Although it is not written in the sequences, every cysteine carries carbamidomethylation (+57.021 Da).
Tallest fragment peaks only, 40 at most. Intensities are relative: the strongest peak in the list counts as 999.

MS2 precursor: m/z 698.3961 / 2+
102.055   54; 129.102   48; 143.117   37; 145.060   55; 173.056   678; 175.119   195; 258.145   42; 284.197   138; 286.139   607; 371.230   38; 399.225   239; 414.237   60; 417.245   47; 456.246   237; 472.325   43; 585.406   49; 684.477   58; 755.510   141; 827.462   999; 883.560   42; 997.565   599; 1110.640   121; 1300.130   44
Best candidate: [Carbamyl]-ELLGLPLAELER - good
Modifications: carbamylation on the N-terminus; Calculated mass: 1394.7769 Da; Precursor mass error: +0.5 ppm; Bond coverage: 7 of 11; Precursor neutral mass: 1394.778 Da
Peak labels: 827.462 = y7 | 173.056 = b1 | 286.139 = b2 | 997.565 = y9 | 399.225 = b3 | 456.246 = b4 | 175.119 = y1 | 284.197 = int. LLG | 1110.640 = y10 | 414.237 = y7^2 | 145.060 = a1 | 102.055 = immonium E | 417.245 = y3 | 258.145 = a2 | 371.230 = a3

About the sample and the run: Protease used: trypsin. Recorded on Q Exactive.